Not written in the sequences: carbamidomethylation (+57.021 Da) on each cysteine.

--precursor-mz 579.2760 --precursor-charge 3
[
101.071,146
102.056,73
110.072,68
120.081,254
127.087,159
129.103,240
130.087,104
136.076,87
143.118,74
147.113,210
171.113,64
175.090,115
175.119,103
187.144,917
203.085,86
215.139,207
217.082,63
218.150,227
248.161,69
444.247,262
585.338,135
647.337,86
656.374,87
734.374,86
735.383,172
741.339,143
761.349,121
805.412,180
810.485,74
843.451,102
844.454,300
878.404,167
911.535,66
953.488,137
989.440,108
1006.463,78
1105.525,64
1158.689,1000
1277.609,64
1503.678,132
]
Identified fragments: a2 = 187.144 | y1-H2O = 129.103 | y2 = 218.150 | y1 = 147.113 | b2 = 215.139 | y8 = 878.404 | imm Q = 101.071 | y7 = 741.339 | y14-H2O = 1503.678 | y14++ = 761.349 | y9-NH3 = 989.440 | y1-NH3 = 130.087 | imm Y = 136.076 | y9 = 1006.463 | imm E = 102.056 | imm H = 110.072 | y10 = 1105.525 | y12 = 1277.609
ID: TLEDATVQHYSTGDAK, probability 99%
Monoisotopic mass: 1734.8061 Da
Bonds covered: 8 of 15
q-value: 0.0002
Protein match: NOT1 (Tb10.70.6450, Q38C90)
Taxon: Trypanosoma brucei
Order taken from the database: T1-L2, E3-D4, A5-T6, Y10-D14

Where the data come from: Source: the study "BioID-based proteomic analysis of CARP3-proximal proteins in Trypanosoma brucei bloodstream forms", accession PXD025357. Sampled organism(s): Trypanosoma brucei. Recorded for this sample: material: cells; time: bloodstream form. Cleaved with trypsin. The instrument used was Q Exactive. Where isotope peaks gave a fragment's charge, it was converted to its singly charged m/z.